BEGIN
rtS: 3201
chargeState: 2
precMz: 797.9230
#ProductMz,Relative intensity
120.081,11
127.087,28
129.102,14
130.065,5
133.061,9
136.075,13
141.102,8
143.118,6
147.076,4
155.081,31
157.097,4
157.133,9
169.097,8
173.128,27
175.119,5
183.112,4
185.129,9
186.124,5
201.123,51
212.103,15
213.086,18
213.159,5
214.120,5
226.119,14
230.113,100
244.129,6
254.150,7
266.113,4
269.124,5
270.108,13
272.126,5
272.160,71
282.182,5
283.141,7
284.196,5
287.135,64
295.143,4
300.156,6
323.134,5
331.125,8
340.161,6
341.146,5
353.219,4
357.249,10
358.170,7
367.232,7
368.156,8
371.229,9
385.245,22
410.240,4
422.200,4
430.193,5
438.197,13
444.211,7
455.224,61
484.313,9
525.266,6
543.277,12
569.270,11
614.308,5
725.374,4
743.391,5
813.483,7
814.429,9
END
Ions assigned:
| m/z | ion |
|---|---|
| 133.061 | y1 |
| 230.113 | y2 |
| 287.135 | y3 |
| 358.170 | y4 |
| 455.224 | y5 |
| 569.270 | y6 |
| 201.123 | b2 |
| 272.160 | b3 |
| 385.245 | b4 |
| 484.313 | b5 |
| 743.391 | b8 |
| 814.429 | b9 |
| 212.103 | y2-H2O |
| 213.086 | y2-NH3 |
| 269.124 | y3-H2O |
| 270.108 | y3-NH3 |
| 340.161 | y4-H2O |
| 341.146 | y4-NH3 |
| 438.197 | y5-NH3 |
| 183.112 | b2-H2O |
| 254.150 | b3-H2O |
| 367.232 | b4-H2O |
| 725.374 | b8-H2O |
| 173.128 | a2 |
| 357.249 | a4 |
| 127.087 | int(GP-CO) |
| 129.102 | int(VG-CO) |
| 141.102 | int(PA-CO) |
| 155.081 | int(GP) |
| 157.097 | int(VG) |
| 157.133 | int(LA-CO) |
| 169.097 | int(PA) |
| 185.129 | int(LA) |
| 186.124 | int(VN-CO) |
| 213.159 | int(IV) |
| 214.120 | int(VN) |
| 226.119 | int(PAG) |
| 244.129 | int(VGS) |
| 283.141 | int(NPA) |
| 284.196 | int(AIV) |
| 300.156 | int(DAI) |
| 331.125 | int(GSDA) |
Sequence: SLAIVGSDAIVNPAGPN
Match confidence: 99%
Elemental formula: C69H115N19O24
Theoretical neutral mass: 1593.8362 Da
Cleavages seen: 12 of 16
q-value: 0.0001
Termini: one end was not made by the enzyme

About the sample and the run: Recorded for this sample: material: conidial surface peptides (trypsin shaving); medium: potato dextrose agar. The protease here was trypsin. Mass spectrometer used: Q Exactive HF.